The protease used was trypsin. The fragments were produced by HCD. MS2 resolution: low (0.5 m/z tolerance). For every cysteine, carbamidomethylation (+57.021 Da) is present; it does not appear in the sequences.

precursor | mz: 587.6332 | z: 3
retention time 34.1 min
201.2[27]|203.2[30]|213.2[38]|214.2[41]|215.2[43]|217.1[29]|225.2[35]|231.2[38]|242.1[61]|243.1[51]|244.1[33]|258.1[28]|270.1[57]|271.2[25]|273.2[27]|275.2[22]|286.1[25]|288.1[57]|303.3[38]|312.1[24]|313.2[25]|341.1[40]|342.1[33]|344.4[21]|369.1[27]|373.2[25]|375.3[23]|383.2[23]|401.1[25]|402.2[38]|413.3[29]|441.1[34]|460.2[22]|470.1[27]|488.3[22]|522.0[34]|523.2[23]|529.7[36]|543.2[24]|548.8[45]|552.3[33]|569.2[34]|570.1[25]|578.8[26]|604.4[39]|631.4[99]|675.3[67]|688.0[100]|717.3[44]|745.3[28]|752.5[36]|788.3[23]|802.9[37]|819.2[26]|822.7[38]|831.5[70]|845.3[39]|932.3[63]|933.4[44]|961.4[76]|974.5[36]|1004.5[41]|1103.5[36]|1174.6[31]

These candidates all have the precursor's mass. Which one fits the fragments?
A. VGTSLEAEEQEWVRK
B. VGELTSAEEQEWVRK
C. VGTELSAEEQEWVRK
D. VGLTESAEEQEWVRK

VGTELSAEEQEWVRK, listed as C. Count the b and y ions that match: 13 for A, 13 for B, 15 for C and 13 for D.

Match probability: 99%
Fragment assignments: 688.0 y11^2; 631.4 y10^2; 831.5 y14^2; 717.3 y5; 845.3 y6; 303.3 y2; 402.2 y3; 802.9 y13^2; 1103.5 y8; 752.5 y12^2; 974.5 y7; 552.3 y8^2; 1174.6 y9; 258.1 b3; 369.1 b4-H2O; 286.1 y2-NH3; 543.2 y8-H2O^2